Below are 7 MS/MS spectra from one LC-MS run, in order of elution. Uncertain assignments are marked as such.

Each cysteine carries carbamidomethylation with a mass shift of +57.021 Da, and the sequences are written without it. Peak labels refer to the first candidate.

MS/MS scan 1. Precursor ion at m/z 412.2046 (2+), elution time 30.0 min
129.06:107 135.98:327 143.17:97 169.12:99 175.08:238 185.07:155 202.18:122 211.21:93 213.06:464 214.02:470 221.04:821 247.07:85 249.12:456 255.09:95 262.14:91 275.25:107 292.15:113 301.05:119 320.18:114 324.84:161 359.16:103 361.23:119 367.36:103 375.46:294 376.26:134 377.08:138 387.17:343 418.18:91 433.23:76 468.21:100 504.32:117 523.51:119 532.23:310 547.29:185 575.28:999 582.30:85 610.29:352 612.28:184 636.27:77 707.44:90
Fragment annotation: 175.08 y1, 504.32 y4, 575.28 y5, 249.12 b2, 320.18 b3, 221.04 a2, 292.15 a3
Possible sequences:
  TFAEEAR - favoured, 80%

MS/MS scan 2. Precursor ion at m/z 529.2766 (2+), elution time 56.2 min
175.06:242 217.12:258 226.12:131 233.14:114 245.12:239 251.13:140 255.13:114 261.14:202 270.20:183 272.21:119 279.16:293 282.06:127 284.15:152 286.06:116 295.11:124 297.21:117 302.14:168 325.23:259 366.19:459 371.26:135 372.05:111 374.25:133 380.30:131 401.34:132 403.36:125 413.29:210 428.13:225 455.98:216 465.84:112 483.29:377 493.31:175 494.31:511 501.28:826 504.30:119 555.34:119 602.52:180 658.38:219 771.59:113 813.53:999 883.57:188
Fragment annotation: none
Possible sequences: none found

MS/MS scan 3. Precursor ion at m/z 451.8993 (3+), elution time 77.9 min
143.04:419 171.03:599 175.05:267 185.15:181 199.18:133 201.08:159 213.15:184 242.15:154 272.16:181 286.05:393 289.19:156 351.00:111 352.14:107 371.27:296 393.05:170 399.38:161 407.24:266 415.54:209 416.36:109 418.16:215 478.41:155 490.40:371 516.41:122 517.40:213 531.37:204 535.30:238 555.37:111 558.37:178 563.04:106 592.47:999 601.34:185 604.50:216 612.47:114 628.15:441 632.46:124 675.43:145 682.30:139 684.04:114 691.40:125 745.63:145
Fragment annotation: 175.05 y1, 289.19 y2, 418.16 y3, 478.41 y8^2, 592.47 y10^2, 628.15 y11^2, 171.03 b2, 286.05 b3, 143.04 a2
Possible sequences:
  VADIESALHENR - probable, 95%
Modifications: none; Molecular formula: C56H92N18O21

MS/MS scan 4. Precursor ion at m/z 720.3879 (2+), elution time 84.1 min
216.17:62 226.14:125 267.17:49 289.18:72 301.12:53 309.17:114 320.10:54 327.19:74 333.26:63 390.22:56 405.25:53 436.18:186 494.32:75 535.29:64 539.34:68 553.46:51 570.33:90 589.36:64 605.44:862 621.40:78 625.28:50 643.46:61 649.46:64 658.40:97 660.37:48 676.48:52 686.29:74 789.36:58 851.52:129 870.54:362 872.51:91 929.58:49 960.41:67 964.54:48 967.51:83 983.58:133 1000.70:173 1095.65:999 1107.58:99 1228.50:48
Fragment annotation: 333.26 y2, 589.36 y5, 660.37 y6, 870.54 y8, 436.18 y8^2, 1095.65 y10, 570.33 b5, 851.52 b8, 1107.58 b11, 643.46 y6-NH3, 327.19 b3-H2O, 553.46 b5-NH3, 649.46 b6-H2O
Possible sequences:
  (+42.01)-SSKPQPIAAANWK - favoured, 75%

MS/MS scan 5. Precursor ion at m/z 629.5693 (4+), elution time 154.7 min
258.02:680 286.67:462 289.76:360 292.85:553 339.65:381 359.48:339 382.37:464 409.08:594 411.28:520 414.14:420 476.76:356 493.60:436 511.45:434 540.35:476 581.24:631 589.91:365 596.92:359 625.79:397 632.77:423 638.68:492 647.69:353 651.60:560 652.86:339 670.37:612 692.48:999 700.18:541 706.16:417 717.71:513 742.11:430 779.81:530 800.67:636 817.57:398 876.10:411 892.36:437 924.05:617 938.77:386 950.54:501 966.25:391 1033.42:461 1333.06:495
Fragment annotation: none
Possible sequences: unknown

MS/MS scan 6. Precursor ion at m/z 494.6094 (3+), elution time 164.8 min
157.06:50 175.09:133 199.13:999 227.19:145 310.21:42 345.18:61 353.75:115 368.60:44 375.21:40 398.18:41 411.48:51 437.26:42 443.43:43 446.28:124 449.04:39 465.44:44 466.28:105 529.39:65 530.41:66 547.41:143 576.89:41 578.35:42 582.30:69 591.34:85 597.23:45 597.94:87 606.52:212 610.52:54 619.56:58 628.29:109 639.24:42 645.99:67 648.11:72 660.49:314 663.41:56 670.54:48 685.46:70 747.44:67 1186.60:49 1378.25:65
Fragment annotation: none
Possible sequences: none found

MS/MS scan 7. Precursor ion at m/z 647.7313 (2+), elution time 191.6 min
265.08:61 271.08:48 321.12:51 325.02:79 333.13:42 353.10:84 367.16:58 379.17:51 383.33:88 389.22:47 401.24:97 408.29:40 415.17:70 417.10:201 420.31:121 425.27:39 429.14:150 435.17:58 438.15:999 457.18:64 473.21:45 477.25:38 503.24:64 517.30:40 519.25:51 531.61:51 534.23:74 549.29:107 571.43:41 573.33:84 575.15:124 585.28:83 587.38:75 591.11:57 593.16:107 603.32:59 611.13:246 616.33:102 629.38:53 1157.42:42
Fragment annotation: none
Possible sequences: unassigned

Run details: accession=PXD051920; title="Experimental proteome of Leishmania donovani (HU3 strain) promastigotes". The sample derives from Leishmania donovani. Mid-log promastigotes lysed in SDS/urea buffer; S-Trap trypsin digestion or short-run SDS-PAGE in-gel digestion with trypsin or chymotrypsin; C18 desalting; nanoLC (180 min gradient, C18) on LTQ-Orbitrap Velos Pro, top-20 DDA with dynamic exclusion. Experimental condition: strain: HU3; material: promastigote cells; time: mid-logarithmic growth phase; medium: RPMI with 10% fetal bovine serum and hemin. The peptides come from proteins digested with trypsin. Measurements were performed with LTQ Orbitrap Velos as the instrument. Fragment m/z values are accurate only to about 0.5.